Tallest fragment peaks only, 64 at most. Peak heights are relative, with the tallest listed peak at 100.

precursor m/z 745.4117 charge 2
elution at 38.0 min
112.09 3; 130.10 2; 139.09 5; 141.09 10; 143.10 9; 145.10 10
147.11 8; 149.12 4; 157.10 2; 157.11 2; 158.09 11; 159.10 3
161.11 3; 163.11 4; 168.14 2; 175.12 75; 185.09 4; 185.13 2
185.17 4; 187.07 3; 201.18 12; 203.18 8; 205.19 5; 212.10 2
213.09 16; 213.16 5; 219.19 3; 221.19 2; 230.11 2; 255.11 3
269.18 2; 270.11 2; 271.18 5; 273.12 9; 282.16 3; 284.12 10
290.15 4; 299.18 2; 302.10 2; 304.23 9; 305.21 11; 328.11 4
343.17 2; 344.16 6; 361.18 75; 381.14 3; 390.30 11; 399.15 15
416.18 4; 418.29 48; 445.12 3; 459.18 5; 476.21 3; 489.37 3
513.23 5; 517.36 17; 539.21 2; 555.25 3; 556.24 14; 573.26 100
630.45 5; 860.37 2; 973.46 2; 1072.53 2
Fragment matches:
y1: 175.12
y2: 290.15
y3: 361.18
y4: 476.21
y5: 573.26
y8: 860.37
y9: 973.46
y10: 1072.53
b1: 418.29
b2: 517.36
b3: 630.45
y1-H2O: 157.11
y1-NH3: 158.09
y2-NH3: 273.12
y3-H2O: 343.17
y3-NH3: 344.16
y4-NH3: 459.18
y5-H2O: 555.25
y5-NH3: 556.24
a1: 390.30
a2: 489.37
DP-CO internal: 185.09
LA internal: 185.13
VL-CO internal: 185.17
DA internal: 187.07
DP internal: 213.09
VL internal: 213.16
PDA internal: 284.12
DAD internal: 302.10
DPD internal: 328.11
DPDA internal: 399.15
imm R-NH3: 112.09
intact tag: 305.21
Assignment: [iTRAQ8plex]-IVLATDPDADR
Estimated probability: 0.99
Modified residues: an iTRAQ 8-plex tag on the N-terminus
Matched intensity: 77%
Backbone bonds with an ion: 8 of 10
Neutral mass: 1488.809 Da
Residues the ladder does not order: A4-D6

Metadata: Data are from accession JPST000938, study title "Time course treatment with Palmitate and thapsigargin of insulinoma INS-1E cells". Sample: Rattus rattus. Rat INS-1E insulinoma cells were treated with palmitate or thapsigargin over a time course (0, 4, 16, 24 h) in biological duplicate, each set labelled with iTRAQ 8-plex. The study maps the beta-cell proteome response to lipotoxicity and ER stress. Conditions of this sample: material: INS-1E insulinoma cells; strain: INS-1E. The enzyme used for digestion was trypsin. Note that the data were acquired on LTQ Orbitrap Velos with HCD fragmentation.